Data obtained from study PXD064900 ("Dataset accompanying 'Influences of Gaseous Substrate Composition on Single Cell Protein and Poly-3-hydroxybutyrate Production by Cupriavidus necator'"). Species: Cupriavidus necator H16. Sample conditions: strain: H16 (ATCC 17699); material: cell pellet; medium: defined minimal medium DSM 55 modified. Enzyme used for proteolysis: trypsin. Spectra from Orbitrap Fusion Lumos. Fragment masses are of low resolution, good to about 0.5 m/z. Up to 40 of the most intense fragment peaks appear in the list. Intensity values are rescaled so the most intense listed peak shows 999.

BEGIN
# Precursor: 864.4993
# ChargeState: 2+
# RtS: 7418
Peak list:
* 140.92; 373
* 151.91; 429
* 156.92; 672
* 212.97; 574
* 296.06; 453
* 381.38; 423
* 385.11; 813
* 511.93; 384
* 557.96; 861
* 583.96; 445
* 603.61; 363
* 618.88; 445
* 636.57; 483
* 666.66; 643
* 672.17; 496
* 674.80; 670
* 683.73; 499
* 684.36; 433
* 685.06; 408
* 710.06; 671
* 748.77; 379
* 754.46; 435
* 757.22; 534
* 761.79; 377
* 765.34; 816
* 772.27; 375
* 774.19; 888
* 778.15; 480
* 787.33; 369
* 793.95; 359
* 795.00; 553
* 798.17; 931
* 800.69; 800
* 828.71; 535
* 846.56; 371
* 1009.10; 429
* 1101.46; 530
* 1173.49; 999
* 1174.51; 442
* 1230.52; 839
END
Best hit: IVATIGPASSSLEILTR (90%)
Mods: none; Chemical formula: C76H134N20O25; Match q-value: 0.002; From protein: Pyruvate kinase (pyk1, Q0KE55); Observed mass: 1726.984 Da; Order not shown by the fragments: I1-V2, A3-T4, P7-R17
Annotation:
156.92 y1-H2O
212.97 b2
385.11 b4
672.17 y13++
1173.49 y11
1174.51 y11 M+1
1230.52 y12